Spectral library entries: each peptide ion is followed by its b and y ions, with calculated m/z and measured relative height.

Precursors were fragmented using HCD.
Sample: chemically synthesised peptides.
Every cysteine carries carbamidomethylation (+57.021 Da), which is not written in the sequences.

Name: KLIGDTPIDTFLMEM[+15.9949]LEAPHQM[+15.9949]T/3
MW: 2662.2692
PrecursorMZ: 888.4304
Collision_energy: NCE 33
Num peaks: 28
120.066 30 y1+
242.186 30 b2+
267.101 20 y2+
355.270 90 b3+
363.213 10 b7++
395.159 150 y3+
412.292 20 b4+
527.319 120 b5+
527.793 260 b10++
532.218 370 y4+
545.239 50 y9++
601.327 70 b11++
628.366 210 b6+
629.271 999 y5+
657.869 120 b12++
700.308 509 y6+
723.389 40 b13++
787.910 50 b14++
829.351 320 y7+
838.503 150 b8+
942.435 220 y8+
953.530 150 b9+
1054.578 240 b10+
1089.470 70 y9+
1201.646 290 b11+
1218.513 60 y10+
1314.730 150 b12+
1349.553 50 y11+

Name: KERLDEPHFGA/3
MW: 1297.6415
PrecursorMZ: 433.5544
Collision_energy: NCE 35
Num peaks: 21
147.076 500 y2+
207.627 10 b3++
264.169 30 b4++
264.632 20 y5++
294.145 400 y3+
321.682 170 b5++
386.203 140 b6++
414.246 20 b3+
431.204 190 y4+
434.730 300 b7++
503.259 999 b8++
521.259 70 y9++
527.330 40 b4+
528.257 310 y5+
576.793 110 b9++
585.781 500 y10++
605.304 20 b10++
642.357 170 b5+
657.299 30 y6+
771.400 180 b6+
868.452 60 b7+

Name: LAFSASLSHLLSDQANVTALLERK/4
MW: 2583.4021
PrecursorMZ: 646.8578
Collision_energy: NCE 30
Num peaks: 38
147.113 30 y1+
185.128 839 b2+
303.214 120 y2+
332.197 40 b3+
365.235 20 y6++
415.758 190 y7++
432.257 120 y3+
465.293 110 y8++
522.314 120 y9++
545.341 260 y4+
557.833 40 y10++
603.339 30 y16+++
621.862 90 y11++
658.425 290 y5+
670.044 40 y18+++
699.055 190 y19+++
722.734 390 y20+++
722.891 260 y13++
729.462 370 y6+
751.745 529 y21+++
779.433 260 y14++
800.768 819 y22+++
824.447 260 y23+++
828.423 40 b16++
830.509 999 y7+
835.975 150 y15++
904.505 160 y16++
914.473 30 b9+
929.578 200 y8+
948.021 200 y17++
1004.563 30 y18++
1027.557 90 b10+
1043.621 190 y9+
1048.079 130 y19++
1083.598 90 y20++
1114.658 60 y10+
1127.114 80 y21++
1242.716 20 y11+

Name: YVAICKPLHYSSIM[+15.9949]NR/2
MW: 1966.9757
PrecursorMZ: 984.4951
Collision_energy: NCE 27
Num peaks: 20
175.119 38 y1+
263.139 192 b2+
334.176 500 b3+
447.260 154 b4+
607.291 115 b5+
681.353 77 y11++
723.345 115 y6+
735.386 115 b6+
761.369 192 y12++
817.911 154 y13++
832.439 38 b7+
853.429 384 y14++
886.409 154 y7+
945.523 77 b8+
1023.468 115 y8+
1082.582 154 b9+
1233.604 999 y10+
1361.699 77 y11+
1521.730 154 y12+
1705.851 77 y14+

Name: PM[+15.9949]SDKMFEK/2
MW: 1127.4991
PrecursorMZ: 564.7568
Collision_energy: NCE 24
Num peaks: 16
147.113 430 y1+
245.095 609 b2+
276.155 60 y2+
423.224 150 y3+
447.154 250 b4+
491.704 180 b8++
516.230 480 y8++
554.264 130 y4+
575.249 70 b5+
682.359 230 y5+
706.290 50 b6+
797.386 120 y6+
853.358 180 b7+
884.418 999 y7+
982.401 500 b8+
1031.454 240 y8+

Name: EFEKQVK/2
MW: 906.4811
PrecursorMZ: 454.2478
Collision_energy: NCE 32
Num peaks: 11
147.113 989 y1+
246.181 390 y2+
277.118 180 b2+
316.192 50 y5++
374.240 360 y3+
389.727 529 y6++
502.335 649 y4+
631.377 999 y5+
662.314 210 b5+
761.383 50 b6+
778.446 160 y6+

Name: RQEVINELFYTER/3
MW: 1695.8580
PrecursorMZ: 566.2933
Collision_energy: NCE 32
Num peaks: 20
175.119 130 y1+
284.640 20 y4++
304.162 50 y2+
313.685 10 b5++
358.174 10 y5++
370.706 30 b6++
405.209 220 y3+
414.210 150 b3+
435.227 140 b7++
513.278 420 b4+
568.273 579 y4+
626.362 320 b5+
715.341 999 y5+
740.405 340 b6+
828.425 230 y6+
869.448 699 b7+
957.468 70 y7+
982.532 180 b8+
1071.510 90 y8+
1129.600 40 b9+

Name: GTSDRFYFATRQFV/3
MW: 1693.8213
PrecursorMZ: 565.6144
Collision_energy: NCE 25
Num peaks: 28
118.086 130 y1+
159.076 160 b2+
265.155 80 y2+
325.685 20 y5++
332.656 10 b6++
361.203 60 y6++
414.188 110 b7++
434.737 90 y7++
487.722 90 b8++
516.269 10 y8++
517.237 50 b5+
523.241 50 b9++
549.314 90 y4+
573.764 10 b10++
650.362 450 y5+
651.815 90 b11++
664.305 130 b6+
667.854 40 y10++
715.844 370 b12++
721.399 629 y6+
725.367 110 y11++
768.883 999 y12++
789.378 430 b13++
827.368 300 b7+
868.468 290 y7+
974.437 100 b8+
1031.531 20 y8+
1045.474 20 b9+

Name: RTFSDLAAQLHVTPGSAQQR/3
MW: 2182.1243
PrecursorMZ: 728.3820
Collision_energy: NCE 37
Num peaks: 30
175.119 150 y1+
303.178 20 y2+
360.687 20 b6++
372.193 40 y7++
396.206 180 b7++
422.717 10 y8++
431.725 150 b8++
495.754 10 b9++
502.273 10 y4+
540.781 40 y10++
552.296 20 b10++
589.305 50 y5+
607.283 340 b5+
620.825 170 b11++
646.327 100 y6+
670.359 50 b12++
720.367 240 b6+
720.883 60 b13++
743.379 999 y7+
791.405 360 b7+
844.427 779 y8+
846.445 20 y16++
862.442 290 b8+
943.496 569 y9+
963.495 70 y18++
990.500 689 b9+
1080.554 240 y10+
1103.584 639 b10+
1193.639 60 y11+
1240.643 40 b11+

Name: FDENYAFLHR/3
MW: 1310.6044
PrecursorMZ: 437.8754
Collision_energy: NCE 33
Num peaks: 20
156.593 30 y2++
175.119 500 y1+
213.135 40 y3++
263.103 220 b2+
286.669 90 y4++
312.178 509 y2+
322.187 60 y5++
392.145 70 b3+
403.719 50 y6++
425.262 609 y3+
460.741 40 y7++
506.188 110 b4+
525.262 20 y8++
572.330 999 y4+
582.775 40 y9++
643.367 679 y5+
669.251 70 b5+
740.289 20 b6+
806.431 230 y6+
920.474 120 y7+

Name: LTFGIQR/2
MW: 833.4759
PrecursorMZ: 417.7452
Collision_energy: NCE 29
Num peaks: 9
175.119 110 y1+
215.139 170 b2+
303.178 70 y2+
310.679 70 y5++
416.262 70 y3+
419.229 10 b4+
473.283 500 y4+
620.352 999 y5+
721.399 400 y6+